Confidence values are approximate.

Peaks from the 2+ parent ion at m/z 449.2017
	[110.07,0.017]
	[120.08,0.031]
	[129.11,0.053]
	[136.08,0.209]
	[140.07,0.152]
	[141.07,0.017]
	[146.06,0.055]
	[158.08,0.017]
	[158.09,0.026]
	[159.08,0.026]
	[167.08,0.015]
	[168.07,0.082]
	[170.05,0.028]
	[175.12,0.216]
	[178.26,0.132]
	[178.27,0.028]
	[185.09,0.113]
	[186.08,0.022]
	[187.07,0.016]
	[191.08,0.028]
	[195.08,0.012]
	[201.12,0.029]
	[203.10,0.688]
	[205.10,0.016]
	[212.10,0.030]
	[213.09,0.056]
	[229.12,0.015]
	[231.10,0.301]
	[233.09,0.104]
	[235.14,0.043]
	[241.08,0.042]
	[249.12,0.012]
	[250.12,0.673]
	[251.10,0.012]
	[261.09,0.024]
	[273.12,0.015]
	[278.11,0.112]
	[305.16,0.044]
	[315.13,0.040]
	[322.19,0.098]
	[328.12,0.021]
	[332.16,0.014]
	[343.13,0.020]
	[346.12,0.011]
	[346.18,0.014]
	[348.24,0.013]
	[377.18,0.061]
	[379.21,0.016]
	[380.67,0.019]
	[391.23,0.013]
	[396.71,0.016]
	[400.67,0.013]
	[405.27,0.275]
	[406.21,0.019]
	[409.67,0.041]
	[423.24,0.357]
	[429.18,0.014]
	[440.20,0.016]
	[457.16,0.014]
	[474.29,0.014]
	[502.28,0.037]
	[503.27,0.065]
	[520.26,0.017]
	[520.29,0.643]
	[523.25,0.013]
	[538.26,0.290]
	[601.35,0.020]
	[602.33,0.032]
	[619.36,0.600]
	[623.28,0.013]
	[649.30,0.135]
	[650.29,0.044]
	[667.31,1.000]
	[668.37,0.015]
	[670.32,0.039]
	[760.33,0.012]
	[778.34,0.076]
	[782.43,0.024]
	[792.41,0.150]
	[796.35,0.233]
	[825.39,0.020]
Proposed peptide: TEEDTFR (99%)
PTMs: none
Chemical formula: C37H56N10O16
Calculated mass: 896.3876 Da
Matched intensity: 45%
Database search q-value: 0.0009
Protein match: Sarcosine oxidase gamma subunit protein (soxGch, Q2K481)
Location: 152-158
Organism: Rhizobium etli
Order not shown by the fragments: none
Peaks accounted for: 120.08: immonium F; 158.09: y1-NH3; 175.12: y1; 203.10: a2; 213.09: b2-H2O; 231.10: b2; 249.12: int TF; 305.16: y2-NH3; 322.19: y2; 328.12: int EDT-H2O; 346.12: int EDT; 406.21: y3-NH3; 423.24: y3; 440.20: p-H2O^2; 457.16: b4-H2O; 520.26: y4-H2O; 538.26: y4; 649.30: y5-H2O; 667.31: y5; 778.34: y6-H2O; 796.35: y6

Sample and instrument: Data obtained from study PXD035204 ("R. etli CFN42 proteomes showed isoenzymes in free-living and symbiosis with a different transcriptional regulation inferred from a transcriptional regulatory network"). Sample species: Rhizobium etli CFN 42. Comparative proteomics of Rhizobium etli CFN42 grown free-living for 6 h in ammonium-succinate minimal medium versus bacteroids isolated from Phaseolus vulgaris nodules at 18 days post-inoculation. Protein profiles were used to identify condition-specific isoenzymes and to infer transcriptional regulatory networks for each state. Cleavage enzyme: trypsin. The instrument in this experiment was LTQ; ions were fragmented by HCD.